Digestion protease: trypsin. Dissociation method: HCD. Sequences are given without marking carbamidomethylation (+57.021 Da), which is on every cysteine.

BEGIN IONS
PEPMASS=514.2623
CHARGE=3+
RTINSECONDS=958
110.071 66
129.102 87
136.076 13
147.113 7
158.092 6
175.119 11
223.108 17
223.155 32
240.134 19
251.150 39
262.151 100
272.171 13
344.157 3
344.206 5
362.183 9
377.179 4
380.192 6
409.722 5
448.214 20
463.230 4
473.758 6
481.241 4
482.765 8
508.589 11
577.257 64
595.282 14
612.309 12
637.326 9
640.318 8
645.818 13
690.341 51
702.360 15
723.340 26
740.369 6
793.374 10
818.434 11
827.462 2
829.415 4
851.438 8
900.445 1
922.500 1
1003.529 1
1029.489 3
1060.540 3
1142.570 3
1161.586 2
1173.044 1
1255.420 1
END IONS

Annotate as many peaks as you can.
y1: 175.119
y2: 262.151
y3: 377.179
y4: 448.214
y5: 577.257
y6: 690.341
y7: 818.434
y7^2+: 409.722
y10: 1060.540
y11: 1161.586
y12^2+: 645.818
y13^2+: 702.360
b2: 251.150
b3: 380.192
b4: 481.241
b6: 595.282
b7: 723.340
b8: 851.438
b9^2+: 482.765
b12^2+: 640.318
y1-NH3: 158.092
b3-H2O: 362.183
b4-H2O: 463.230
a2: 223.155
precursor-NH3^3+: 508.589
int. TGGQ: 344.157
imm H: 110.071

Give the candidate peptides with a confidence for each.
HLETGGQKIEADSR (0.99)

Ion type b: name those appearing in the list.
b2, b3, b4, b6, b7, b8, b9 and b12.

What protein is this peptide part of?
Golgi-specific brefeldin A-resistance guanine nucleotide exchange factor 1 (GBF1, Q92538), residues 1523 to 1536.

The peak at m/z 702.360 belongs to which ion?
Assignment for m/z 702.360: y13^2+, i.e. the last 13 residues (LETGGQKIEADSR), charge 2+.

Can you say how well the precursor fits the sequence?
Compared with the calculated m/z (514.2620), the error amounts to +0.6 ppm.